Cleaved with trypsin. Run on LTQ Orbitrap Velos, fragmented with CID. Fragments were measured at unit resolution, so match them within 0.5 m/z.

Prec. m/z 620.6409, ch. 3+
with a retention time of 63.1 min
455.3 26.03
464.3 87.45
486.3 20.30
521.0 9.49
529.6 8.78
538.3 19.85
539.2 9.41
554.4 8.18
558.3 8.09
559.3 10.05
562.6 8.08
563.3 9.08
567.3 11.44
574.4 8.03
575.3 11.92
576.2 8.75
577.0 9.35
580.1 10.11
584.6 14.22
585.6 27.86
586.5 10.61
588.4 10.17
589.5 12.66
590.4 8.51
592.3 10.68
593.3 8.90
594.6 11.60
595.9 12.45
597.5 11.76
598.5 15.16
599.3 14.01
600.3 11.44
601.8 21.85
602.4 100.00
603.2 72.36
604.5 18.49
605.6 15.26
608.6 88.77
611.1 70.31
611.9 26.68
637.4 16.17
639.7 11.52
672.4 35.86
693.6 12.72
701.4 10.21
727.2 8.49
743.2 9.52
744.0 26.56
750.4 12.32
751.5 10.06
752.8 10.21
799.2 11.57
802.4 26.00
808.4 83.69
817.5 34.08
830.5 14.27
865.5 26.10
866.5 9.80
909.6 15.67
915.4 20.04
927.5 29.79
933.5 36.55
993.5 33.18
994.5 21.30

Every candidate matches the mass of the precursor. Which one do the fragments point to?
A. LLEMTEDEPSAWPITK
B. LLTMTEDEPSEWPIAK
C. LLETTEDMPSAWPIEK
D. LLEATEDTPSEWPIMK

C: LLETTEDMPSAWPIEK.

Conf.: near certain
Fragment assignments: y8++ = 464.3, y4 = 486.3, b5 = 558.3, b10++ = 559.3, y5 = 672.4, y13++ = 752.8, b7 = 802.4, y14++ = 817.5, y7 = 830.5, y8 = 927.5, b8 = 933.5